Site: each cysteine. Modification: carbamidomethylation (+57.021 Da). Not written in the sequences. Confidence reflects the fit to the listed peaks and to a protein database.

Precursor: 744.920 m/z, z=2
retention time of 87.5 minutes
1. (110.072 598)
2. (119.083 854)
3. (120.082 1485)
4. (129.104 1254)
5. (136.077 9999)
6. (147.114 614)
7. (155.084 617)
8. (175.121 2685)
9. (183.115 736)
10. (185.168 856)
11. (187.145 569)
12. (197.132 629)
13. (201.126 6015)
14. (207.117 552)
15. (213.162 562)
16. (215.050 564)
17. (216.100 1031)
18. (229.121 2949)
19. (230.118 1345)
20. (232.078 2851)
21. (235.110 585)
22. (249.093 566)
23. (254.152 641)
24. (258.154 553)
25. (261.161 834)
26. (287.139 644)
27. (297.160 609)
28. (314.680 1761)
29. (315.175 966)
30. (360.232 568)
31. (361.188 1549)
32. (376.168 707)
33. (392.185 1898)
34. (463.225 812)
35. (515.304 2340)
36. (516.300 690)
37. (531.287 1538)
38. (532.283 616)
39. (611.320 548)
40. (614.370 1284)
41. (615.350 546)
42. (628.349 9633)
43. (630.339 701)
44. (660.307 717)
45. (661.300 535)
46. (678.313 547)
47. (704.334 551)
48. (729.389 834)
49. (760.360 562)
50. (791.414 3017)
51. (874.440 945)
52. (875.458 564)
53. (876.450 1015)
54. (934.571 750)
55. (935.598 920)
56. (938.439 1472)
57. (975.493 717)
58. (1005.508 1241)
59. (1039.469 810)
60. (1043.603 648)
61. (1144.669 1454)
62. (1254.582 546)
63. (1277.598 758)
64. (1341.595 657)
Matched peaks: 232.078 b2; 1144.669 y10; 129.104 y1-H2O; 261.161 y2; 147.114 y1; 360.232 y3
Peptide candidates: {"ACITEQVLTLVNK": "80%"}

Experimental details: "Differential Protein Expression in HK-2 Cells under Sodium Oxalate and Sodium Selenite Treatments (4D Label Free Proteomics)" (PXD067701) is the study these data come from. Sampled organism(s): Homo sapiens. Sample details: strain: HK-2; material: cells. The digest was prepared with trypsin. The fragmentation method was HCD, and the measurements were made on Q Exactive.